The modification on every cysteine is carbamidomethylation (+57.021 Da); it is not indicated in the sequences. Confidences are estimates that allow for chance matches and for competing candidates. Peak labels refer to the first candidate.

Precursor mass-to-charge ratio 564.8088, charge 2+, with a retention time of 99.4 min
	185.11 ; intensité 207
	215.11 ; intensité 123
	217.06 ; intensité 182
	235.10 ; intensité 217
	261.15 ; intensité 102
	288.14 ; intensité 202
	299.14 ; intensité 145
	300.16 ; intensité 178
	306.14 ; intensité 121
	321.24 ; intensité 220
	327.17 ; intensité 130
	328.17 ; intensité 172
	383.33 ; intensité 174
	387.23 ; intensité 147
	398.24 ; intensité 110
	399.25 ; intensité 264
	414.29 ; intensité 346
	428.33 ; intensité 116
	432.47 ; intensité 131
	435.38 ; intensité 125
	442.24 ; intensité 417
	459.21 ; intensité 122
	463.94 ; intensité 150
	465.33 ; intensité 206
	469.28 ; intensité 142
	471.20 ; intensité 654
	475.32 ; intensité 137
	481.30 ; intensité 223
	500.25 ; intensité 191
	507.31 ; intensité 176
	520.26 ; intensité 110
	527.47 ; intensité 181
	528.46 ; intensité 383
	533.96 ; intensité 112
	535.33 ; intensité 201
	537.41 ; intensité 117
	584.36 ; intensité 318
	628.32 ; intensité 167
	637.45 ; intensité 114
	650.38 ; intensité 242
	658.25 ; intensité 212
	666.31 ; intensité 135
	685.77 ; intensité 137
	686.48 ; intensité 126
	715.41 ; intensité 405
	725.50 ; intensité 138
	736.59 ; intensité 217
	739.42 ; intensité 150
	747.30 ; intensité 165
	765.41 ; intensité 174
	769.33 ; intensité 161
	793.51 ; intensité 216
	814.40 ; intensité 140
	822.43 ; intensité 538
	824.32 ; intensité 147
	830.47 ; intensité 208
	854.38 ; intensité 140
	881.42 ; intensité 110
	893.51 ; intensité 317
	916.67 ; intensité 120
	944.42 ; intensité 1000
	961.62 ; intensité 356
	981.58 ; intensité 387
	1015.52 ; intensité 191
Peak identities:
y9	944.42
y5	471.20
y7	715.41
y4	414.29
y6	584.36
b6	658.25
y8	830.47
b2	185.11
y10	1015.52
b3	299.14
Leading candidate: IANDMLGGPLK (confidence 99%)
Chemical formula: C49H85N13O15S | Intensity explained: 27% | Bonds covered: 7 of 10 | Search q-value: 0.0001 | Measured neutral mass: 1127.603 Da | Stretches of unproven order: G8-K11

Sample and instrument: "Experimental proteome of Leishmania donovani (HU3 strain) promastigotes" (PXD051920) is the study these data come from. The sample comes from Leishmania donovani. Conditions of this sample: strain: HU3; material: promastigote cells; time: mid-logarithmic growth phase; medium: RPMI with 10% fetal bovine serum and hemin. Peptides were generated by digestion with trypsin. The mass spectrometer used for acquisition was LTQ Orbitrap Velos. Fragments were measured at unit resolution, so match them within 0.5 m/z.